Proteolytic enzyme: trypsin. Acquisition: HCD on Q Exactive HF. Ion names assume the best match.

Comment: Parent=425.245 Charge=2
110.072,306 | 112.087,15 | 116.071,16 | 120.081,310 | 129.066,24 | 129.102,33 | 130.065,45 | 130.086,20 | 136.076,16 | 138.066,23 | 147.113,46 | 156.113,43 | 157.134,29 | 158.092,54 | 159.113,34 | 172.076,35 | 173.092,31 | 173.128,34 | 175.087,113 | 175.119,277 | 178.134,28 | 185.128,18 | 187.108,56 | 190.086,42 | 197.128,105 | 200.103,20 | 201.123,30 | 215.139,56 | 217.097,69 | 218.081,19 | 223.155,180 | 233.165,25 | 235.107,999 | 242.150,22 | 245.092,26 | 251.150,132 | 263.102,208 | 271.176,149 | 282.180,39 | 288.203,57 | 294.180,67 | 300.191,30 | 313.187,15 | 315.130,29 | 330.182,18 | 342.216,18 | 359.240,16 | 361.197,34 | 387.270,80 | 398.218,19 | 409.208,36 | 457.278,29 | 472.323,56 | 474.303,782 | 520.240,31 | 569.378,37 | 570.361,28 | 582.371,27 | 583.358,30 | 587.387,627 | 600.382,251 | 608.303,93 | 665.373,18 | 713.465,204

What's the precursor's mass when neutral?
M = (m/z − 1.00728) × 2 = 848.475 Da.

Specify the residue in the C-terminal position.
Arginine, symbol R.

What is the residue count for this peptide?
Number of residues: 7.

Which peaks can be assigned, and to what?
112.087 is immonium R-NH3, 120.081 is immonium F, 158.092 is y1-NH3, 159.113 is internal-SV-CO, 173.128 is internal-IS-CO, 175.119 is y1, 187.108 is internal-SV, 201.123 is internal-IS, 235.107 is a2, 245.092 is b2-H2O, 263.102 is b2, 271.176 is y2-NH3, 282.180 is internal-ISV-H2O, 288.203 is y2, 300.191 is internal-ISV, 387.270 is y3, 457.278 is y4-NH3, 474.303 is y4, 569.378 is y5-H2O, 570.361 is y5-NH3, 587.387 is y5

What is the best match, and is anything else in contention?
1) DFISVLR - firm

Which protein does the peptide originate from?
RRP15-like protein (RRP15, Q9Y3B9), residues 209 to 215.